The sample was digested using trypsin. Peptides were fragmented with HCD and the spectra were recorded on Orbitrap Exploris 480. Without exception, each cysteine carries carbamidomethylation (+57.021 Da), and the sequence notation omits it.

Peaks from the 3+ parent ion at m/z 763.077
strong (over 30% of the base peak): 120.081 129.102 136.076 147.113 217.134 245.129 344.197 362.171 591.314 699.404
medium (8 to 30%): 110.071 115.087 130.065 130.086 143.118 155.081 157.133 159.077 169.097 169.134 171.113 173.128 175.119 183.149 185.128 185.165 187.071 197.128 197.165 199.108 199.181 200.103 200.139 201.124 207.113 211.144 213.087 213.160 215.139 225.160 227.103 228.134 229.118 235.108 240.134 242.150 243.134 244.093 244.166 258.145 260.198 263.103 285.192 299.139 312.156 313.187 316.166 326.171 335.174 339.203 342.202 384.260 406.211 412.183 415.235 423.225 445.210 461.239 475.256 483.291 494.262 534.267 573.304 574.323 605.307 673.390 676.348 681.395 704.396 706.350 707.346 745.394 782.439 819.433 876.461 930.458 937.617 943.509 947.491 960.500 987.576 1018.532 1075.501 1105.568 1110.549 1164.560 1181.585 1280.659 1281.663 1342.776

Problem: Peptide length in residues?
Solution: Number of residues: 25.

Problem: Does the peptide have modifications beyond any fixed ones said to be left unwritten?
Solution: Negative.

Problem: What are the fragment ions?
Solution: 147.11 [y1 +K] | 335.17 [y3 +GM] | 406.21 [y4 +A] | 534.27 [y5 +Q] | 605.31 [y6 +A] | 676.35 [y7 +A] | 876.46 [y9 +IS] | 947.49 [y10 +A] | 1018.53 [y11 +A] | 1105.57 [y12 +S] | 263.10 [b2 +FD] | 362.17 [b3 +V] | 475.26 [b4 +I] | 574.32 [b5 +V] | 673.39 [b6 +V] | 129.10 [y1-H2O] | 130.09 [y1-NH3] | 235.11 [a2] | 240.13 [int GLS-H2O] | 242.15 [int AGL] | 258.15 [int GLS] | 313.19 [int VVGG] | 339.20 [int PAGL] | 120.08 [imm F]

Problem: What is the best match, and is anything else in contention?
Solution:
#1 FDVIVVGGGPAGLSAAISAAQAGMK 0.99